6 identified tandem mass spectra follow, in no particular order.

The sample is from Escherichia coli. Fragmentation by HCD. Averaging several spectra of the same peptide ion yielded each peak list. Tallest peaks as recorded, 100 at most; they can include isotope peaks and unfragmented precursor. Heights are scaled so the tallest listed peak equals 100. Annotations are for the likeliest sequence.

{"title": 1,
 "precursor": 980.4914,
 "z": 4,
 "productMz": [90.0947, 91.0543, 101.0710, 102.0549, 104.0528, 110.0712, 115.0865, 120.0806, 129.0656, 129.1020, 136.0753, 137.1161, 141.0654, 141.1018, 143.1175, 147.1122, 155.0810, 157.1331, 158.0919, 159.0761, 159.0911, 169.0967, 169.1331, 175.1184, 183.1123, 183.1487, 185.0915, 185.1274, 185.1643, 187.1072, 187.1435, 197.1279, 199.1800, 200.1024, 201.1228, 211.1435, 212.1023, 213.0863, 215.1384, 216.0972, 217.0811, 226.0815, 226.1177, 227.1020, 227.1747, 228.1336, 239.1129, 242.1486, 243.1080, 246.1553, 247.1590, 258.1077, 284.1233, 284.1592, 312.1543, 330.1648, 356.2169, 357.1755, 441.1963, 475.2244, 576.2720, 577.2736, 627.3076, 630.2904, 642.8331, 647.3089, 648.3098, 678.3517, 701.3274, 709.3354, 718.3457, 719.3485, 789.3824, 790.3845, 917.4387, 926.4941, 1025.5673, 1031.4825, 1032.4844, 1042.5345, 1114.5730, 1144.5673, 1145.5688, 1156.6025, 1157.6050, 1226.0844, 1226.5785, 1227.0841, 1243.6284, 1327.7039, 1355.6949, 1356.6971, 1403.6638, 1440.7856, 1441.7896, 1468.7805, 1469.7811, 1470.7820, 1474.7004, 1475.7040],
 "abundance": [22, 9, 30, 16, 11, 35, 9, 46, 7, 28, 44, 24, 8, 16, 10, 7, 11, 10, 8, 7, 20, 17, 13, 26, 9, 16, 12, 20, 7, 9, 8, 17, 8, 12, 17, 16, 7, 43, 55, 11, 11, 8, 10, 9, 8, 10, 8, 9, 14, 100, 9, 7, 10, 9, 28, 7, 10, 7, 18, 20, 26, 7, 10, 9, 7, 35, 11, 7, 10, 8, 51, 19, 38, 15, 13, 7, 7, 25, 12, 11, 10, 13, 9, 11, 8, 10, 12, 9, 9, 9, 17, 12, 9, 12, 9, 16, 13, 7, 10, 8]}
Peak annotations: y1 +R (175.1184), y2 +A (246.1553), y5 +GGD (475.2244), y6 +T (576.2720), y7 +A (647.3089), y8 +A (718.3457), y9 +A (789.3824), y10 +Q (917.4387), y11 +N (1031.4825), y12 +I (1144.5673), y13 +V (1243.6284), y14 +C(cam) (1403.6638), y15 +A (1474.7004), y24²⁺ (1226.0844), b3 +IEL (356.2169), b8 (926.4941), b9 +V (1025.5673), b10 +M (1156.6025), b11²⁺ +Q (642.8331), b12 +A (1355.6949), b12²⁺ (678.3517), b13 +L (1468.7805), y1-NH3 (158.0919), a2 (215.1384), a12 (1327.7039), a13 (1440.7856), int TG-H2O (141.0654), int AL-CO (157.1331), int TG (159.0761), int VT-H2O (183.1123), int LP-CO (183.1487), int PD-CO (185.0915), int AL (185.1274), int QA (200.1024), int VT (201.1228), int LP (211.1435), int PD (213.0863), int TGG (216.0972), int IN (228.1336), int TH (239.1129), int NQ (243.1080), int EQ (258.1077), int PDV (312.1543), int VEQ (357.1755), int PDVE (441.1963), imm(Q) (101.0710), imm(E) (102.0549), imm(M) (104.0528), imm(H) (110.0712), y2 M+1 (247.1590), y6 M+1 (577.2736), y7 M+1 (648.3098), y8 M+1 (719.3485), y9 M+1 (790.3845), y11 M+1 (1032.4844), y12 M+1 (1145.5688), b10 M+1 (1157.6050), y24²⁺ M+1 (1226.5785), y24²⁺ M+2 (1227.0841), b12 M+1 (1356.6971), a13 M+1 (1441.7896), b13 M+1 (1469.7811), b13 M+2 (1470.7820), y15 M+1 (1475.7040)
Hits:
  IELGEIDRVMQALPDVEQAVTHAC(cam)VINQAAATGGDAR | 0.99
Chemical formula: C164H272N50O57S2
Explained intensity: 69%
Taxon: Escherichia coli

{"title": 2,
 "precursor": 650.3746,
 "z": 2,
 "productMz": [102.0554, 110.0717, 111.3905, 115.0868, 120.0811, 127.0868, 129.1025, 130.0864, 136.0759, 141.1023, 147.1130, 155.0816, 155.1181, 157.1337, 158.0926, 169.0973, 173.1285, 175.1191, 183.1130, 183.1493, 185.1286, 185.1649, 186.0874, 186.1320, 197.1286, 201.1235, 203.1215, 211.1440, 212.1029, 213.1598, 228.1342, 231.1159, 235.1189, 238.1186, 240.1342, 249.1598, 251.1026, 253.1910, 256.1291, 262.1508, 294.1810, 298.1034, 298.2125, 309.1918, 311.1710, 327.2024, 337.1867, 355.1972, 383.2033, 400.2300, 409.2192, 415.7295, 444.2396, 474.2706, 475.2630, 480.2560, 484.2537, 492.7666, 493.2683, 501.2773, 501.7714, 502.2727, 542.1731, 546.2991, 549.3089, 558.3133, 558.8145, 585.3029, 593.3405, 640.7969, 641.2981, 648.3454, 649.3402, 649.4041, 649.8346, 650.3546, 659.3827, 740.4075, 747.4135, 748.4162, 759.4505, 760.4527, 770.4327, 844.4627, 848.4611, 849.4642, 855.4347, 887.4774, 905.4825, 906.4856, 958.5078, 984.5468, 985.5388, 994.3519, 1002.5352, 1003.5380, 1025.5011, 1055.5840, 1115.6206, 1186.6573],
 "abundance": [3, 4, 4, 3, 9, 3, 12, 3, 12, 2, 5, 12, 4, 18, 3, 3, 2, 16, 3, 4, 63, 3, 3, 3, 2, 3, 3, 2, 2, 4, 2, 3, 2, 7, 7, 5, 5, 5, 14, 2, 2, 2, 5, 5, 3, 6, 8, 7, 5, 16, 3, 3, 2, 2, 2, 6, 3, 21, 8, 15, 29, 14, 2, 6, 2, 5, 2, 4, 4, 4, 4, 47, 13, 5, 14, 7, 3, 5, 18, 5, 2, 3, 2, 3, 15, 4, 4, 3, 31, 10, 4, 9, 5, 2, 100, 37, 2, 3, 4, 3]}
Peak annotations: y1 +R (175.1191), y3 +PQ (400.2300), y4 +T (501.2773), y5 +F (648.3454), y6 +V (747.4135), y7 +T (848.4611), y8 +G (905.4825), y9 +P (1002.5352), y9²⁺ (501.7714), y10 +L (1115.6206), y10²⁺ (558.3133), y11 +A (1186.6573), b2 +IA (185.1286), b3 +L (298.2125), y1-NH3 (158.0926), y3-NH3 (383.2033), y4-NH3 (484.2537), y7-H2O²⁺ (415.7295), y8-H2O (887.4774), y8-H2O²⁺ (444.2396), y9-H2O²⁺ (492.7666), y10-H2O²⁺ (549.3089), a2 (157.1337), int PG-CO (127.0868), int PG (155.0816), int TV-CO (173.1285), int TV-H2O (183.1130), int LP-CO (183.1493), int TV (201.1235), int LP (211.1440), int PGT-H2O (238.1186), int PGT (256.1291), int PGTV (355.1972), int PGTVF (502.2727), imm(F) (120.0811), b2 M+1 (186.1320), y9-H2O²⁺ M+1 (493.2683), y10²⁺ M+1 (558.8145), y5 M+1 (649.3402), y5 M+2 (650.3546), y6 M+1 (748.4162), y7 M+1 (849.4642), y8 M+1 (906.4856), y9 M+1 (1003.5380)
Hits:
  IALPGTVFTPQR | 0.99
Chemical formula: C60H98N16O16
Explained intensity: 72%

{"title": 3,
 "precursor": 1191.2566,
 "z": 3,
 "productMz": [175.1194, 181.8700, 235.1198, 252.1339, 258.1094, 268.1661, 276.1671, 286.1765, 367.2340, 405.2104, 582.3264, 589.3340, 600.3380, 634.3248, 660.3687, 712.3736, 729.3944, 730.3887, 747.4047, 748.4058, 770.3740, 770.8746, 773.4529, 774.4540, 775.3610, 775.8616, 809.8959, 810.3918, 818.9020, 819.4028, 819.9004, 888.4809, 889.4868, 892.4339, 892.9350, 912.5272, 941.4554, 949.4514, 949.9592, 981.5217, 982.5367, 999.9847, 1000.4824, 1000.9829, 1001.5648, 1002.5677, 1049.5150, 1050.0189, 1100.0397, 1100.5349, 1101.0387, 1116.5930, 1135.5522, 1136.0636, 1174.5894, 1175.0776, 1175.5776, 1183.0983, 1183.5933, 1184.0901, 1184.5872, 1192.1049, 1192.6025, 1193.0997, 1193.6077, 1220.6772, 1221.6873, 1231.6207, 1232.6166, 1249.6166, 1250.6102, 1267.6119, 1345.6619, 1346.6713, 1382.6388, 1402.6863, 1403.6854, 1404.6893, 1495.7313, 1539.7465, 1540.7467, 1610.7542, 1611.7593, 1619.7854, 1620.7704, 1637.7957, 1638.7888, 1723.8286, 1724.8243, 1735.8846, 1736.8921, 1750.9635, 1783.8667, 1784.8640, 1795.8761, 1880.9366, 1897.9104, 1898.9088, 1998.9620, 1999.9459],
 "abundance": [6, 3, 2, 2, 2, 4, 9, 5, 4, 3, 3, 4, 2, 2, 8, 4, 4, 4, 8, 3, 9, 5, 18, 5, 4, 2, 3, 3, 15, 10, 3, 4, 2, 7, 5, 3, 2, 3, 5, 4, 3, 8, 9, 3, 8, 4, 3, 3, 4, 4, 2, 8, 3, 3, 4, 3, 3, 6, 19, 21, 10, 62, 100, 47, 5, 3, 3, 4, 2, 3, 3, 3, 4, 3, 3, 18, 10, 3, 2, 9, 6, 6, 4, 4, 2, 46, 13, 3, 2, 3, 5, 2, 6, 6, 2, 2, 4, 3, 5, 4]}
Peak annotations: b3 +IAT (286.1765), b6 +VTN (600.3380), b7 +F (747.4047), b9 +PH (981.5217), b12 +GND (1267.6119), b13 +D (1382.6388), b14 +I (1495.7313), b3-H2O (268.1661), b4-H2O (367.2340), b6-H2O (582.3264), b7-H2O (729.3944), b7-NH3 (730.3887), b11-NH3 (1135.5522), b12-H2O (1249.6166), b7 M+1 (748.4058), b9 M+1 (982.5367), b12-H2O M+1 (1250.6102)
Hits:
  IATVTNFPHGNDDIEIALAETRAAIAYGADEVDV | 0.90
Chemical formula: C156H243N41O55
Explained intensity: 8%

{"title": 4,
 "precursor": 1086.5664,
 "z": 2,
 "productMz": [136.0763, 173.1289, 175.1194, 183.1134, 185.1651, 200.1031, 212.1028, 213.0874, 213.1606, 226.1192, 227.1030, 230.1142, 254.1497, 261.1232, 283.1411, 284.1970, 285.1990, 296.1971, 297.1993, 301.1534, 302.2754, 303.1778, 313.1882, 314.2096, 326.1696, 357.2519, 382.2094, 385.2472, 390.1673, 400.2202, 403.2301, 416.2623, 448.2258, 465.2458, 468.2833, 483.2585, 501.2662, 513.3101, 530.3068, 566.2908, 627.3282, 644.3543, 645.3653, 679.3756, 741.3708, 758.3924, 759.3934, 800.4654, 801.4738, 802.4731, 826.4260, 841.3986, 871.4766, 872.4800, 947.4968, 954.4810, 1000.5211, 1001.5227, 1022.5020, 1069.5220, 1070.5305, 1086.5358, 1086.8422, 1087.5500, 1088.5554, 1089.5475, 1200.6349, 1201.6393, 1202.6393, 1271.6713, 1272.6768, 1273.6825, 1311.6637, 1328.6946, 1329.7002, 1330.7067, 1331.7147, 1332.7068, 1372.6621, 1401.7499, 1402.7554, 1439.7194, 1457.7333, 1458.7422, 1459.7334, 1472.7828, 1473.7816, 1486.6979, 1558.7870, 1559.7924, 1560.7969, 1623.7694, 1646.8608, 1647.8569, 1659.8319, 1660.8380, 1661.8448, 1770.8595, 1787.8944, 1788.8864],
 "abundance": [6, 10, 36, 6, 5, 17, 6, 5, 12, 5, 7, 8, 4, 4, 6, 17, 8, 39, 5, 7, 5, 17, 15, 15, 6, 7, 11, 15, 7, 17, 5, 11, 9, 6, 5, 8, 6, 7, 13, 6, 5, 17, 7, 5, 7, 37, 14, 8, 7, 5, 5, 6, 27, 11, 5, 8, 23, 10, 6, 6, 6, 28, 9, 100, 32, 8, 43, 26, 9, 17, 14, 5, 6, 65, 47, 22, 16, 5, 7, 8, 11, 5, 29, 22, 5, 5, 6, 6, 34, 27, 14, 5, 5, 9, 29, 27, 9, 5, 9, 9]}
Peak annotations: y1 +R (175.1194), y2 +Q (303.1778), y3 +L (416.2623), y4 +N (530.3068), y5 +N (644.3543), y6 +N (758.3924), y7 +I (871.4766), y8 +E (1000.5211), y10 +LS (1200.6349), y11 +A (1271.6713), y12 +G (1328.6946), y13 +E (1457.7333), y14 +T (1558.7870), y15 +T (1659.8319), y16 +Q (1787.8944), b3 +ISL (314.2096), b4 +A (385.2472), b5 +Q (513.3101), y5-NH3 (627.3282), y6-NH3 (741.3708), y12-NH3 (1311.6637), y13-H2O (1439.7194), y16-NH3 (1770.8595), b2-H2O (183.1134), b3-H2O (296.1971), b8-H2O (826.4260), a2 (173.1289), a4 (357.2519), int AQ (200.1031), int QT-H2O (212.1028), int QT (230.1142), int AQT-H2O (283.1411), int AQT (301.1534), int LAQ (313.1882), int SLAQ (400.2202), b3-H2O M+1 (297.1993), y5 M+1 (645.3653), y6 M+1 (759.3934), y7 M+1 (872.4800), y8 M+1 (1001.5227), y10 M+1 (1201.6393), y10 M+2 (1202.6393), y11 M+1 (1272.6768), y11 M+2 (1273.6825), y12 M+1 (1329.7002), y12 M+2 (1330.7067), y12 M+3 (1331.7147), y13 M+1 (1458.7422), y13 M+2 (1459.7334), y14 M+1 (1559.7924), y14 M+2 (1560.7969), y15 M+1 (1660.8380), y15 M+2 (1661.8448), y16 M+1 (1788.8864)
Hits:
  ISLAQTTEGALSEINNNLQR | 0.99
Chemical formula: C90H154N28O34
Explained intensity: 67%

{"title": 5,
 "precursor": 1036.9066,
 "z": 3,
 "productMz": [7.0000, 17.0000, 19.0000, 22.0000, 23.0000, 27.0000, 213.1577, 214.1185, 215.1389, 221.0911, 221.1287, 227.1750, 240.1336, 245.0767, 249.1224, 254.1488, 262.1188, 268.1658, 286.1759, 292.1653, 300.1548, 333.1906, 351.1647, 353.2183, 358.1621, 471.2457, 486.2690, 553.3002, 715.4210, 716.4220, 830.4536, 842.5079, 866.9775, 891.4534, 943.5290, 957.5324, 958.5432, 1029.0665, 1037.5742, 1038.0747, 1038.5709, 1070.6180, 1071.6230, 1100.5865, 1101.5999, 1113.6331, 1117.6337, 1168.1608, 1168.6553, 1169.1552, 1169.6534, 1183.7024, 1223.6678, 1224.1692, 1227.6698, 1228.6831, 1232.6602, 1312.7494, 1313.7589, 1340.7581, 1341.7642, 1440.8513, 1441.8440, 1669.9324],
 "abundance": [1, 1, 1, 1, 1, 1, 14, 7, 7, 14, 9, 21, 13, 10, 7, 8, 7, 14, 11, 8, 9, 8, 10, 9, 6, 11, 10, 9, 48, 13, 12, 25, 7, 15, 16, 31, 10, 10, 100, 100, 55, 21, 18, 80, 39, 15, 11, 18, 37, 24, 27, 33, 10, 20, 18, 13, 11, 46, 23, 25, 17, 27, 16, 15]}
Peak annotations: y6 (715.4210), y7 +D (830.4536), y8 +L (943.5290), y10 +GL (1113.6331), y11 +N (1227.6698), y12 +L (1340.7581), y22²⁺ (1168.1608), b3 +IAT (286.1759), y23-NH3²⁺ (1223.6678), b3-H2O (268.1658), int GGV (214.1185), int PAA (240.1336), int FGG (262.1188), int PAAL (353.2183), int PAALAE (553.3002), y6 M+1 (716.4220), y22²⁺ M+1 (1168.6553), y22²⁺ M+2 (1169.1552), y22²⁺ M+3 (1169.6534), y23-NH3²⁺ M+1 (1224.1692), y11 M+1 (1228.6831), y12 M+1 (1341.7642)
Hits:
  IATFGGVQPAALAELTEVLNGLLDGQNLKR | 0.90
Chemical formula: C138H230N38O43
Explained intensity: 31%
Taxon: Escherichia coli

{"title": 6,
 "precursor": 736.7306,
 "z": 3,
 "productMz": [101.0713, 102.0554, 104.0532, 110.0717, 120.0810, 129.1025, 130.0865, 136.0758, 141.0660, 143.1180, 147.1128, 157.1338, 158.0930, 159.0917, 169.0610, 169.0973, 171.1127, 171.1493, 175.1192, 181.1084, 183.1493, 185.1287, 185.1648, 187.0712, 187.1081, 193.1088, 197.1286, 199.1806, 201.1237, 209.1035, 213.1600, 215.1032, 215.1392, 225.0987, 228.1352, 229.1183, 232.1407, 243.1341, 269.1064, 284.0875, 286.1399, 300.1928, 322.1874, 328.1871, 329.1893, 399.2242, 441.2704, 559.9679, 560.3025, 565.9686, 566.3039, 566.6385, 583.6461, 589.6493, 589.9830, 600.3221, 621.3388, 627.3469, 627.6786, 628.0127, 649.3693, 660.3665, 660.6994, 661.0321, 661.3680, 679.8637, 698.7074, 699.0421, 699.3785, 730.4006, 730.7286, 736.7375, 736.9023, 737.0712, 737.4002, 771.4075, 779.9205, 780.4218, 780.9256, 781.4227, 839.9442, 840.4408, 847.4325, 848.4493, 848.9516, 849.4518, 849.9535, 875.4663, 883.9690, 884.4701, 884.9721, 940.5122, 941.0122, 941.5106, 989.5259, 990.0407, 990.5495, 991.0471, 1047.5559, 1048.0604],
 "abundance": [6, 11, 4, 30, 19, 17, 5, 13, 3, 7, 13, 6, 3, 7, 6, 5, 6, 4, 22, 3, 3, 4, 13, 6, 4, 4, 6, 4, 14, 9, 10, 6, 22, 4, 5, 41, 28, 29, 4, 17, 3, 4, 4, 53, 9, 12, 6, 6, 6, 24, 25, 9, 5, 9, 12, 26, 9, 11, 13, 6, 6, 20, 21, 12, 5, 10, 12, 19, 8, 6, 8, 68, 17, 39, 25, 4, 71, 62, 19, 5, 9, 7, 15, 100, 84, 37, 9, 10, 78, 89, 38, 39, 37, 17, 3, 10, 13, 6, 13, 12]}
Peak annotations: y1 +R (175.1192), y2 +G (232.1407), y5 +LFE (621.3388), y7 +PE (847.4325), y16³⁺ (627.6786), y17³⁺ +V (660.6994), y18³⁺ +D (699.0421), b2 +ID (229.1183), b3 +V (328.1871), b4 +L (441.2704), b6 +AH (649.3693), y1-NH3 (158.0930), y13-H2O²⁺ (771.4075), y14-H2O²⁺ (839.9442), a2 (201.1237), a3 (300.1928), parent³⁺ (736.7375), int LAH (322.1874), int DVLA (399.2242), imm(Q) (101.0713), imm(E) (102.0554), imm(H) (110.0717), imm(F) (120.0810), b3 M+1 (329.1893), y16³⁺ M+1 (628.0127), y17³⁺ M+1 (661.0321), y17³⁺ M+2 (661.3680), y18³⁺ M+1 (699.3785), parent³⁺ M+1 (737.0712), parent³⁺ M+2 (737.4002), y14-H2O²⁺ M+1 (840.4408)
Hits:
  IDVLAHSLN(deam)QLRPELFEGR | 0.90
Chemical formula: C98H158N28O30
Explained intensity: 30%
Taxon: Escherichia coli